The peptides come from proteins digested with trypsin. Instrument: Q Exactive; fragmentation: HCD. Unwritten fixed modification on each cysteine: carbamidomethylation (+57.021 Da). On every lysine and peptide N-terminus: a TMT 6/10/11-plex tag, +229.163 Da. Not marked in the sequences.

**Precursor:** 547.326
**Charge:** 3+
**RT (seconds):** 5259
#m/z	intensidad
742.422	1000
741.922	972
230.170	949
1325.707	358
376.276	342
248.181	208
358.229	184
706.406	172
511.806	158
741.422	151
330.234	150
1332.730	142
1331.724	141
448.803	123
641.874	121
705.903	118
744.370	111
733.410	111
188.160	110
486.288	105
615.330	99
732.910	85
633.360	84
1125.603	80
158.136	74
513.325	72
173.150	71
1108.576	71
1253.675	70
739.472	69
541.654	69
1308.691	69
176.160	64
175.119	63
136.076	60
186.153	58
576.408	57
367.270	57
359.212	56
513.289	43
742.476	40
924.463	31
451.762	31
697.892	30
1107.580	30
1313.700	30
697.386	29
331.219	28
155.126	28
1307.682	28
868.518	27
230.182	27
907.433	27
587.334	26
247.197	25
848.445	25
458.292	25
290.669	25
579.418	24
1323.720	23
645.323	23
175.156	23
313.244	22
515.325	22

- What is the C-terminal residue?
  K (lysine).

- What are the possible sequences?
  QQEEYKK 0.99

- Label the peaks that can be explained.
  376.276 (y1), 367.270 (y2^2), 448.803 (y3^2), 513.325 (y4^2), 641.874 (y6^2), 358.229 (b1), 486.288 (b2), 615.330 (b3), 744.370 (b4), 907.433 (b5), 633.360 (y6-17^2), 330.234 (a1), 458.292 (a2), 587.334 (a3), 541.654 (prec-17^3), 136.076 (imm. Y), 230.170 (intact tag)

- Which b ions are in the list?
  b1, b2, b3, b4 and b5.